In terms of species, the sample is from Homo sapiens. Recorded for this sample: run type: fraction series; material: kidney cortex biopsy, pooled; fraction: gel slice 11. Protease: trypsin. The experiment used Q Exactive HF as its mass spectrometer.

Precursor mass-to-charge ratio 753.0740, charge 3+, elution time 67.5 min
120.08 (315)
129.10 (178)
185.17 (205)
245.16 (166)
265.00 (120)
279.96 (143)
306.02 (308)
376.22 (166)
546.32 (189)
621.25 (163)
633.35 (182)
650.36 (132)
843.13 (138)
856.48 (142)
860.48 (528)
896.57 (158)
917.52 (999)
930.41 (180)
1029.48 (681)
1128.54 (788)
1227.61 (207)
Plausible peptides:
#1 ASIAGHMFDVVVIGGGISGLSAAK	0.90
Error: +2.9 ppm; Bond coverage: 9 of 23; Protein: Amine oxidase [flavin-containing] A (MAOA, P21397); Position in protein: 7-30; Precursor neutral mass: 2256.200 Da; Residues the ladder does not order: A1-D9, G15-I17, G19-L20, S21-K24
Peak labels: y_4 = 376.22; y_6 = 546.32; y_7 = 633.35; y_10 = 860.48; y_11 = 917.52; b_9 = 930.41; b_10 = 1029.48; b_11 = 1128.54; b_12 = 1227.61; y_1-H2O = 129.10; immonium F = 120.08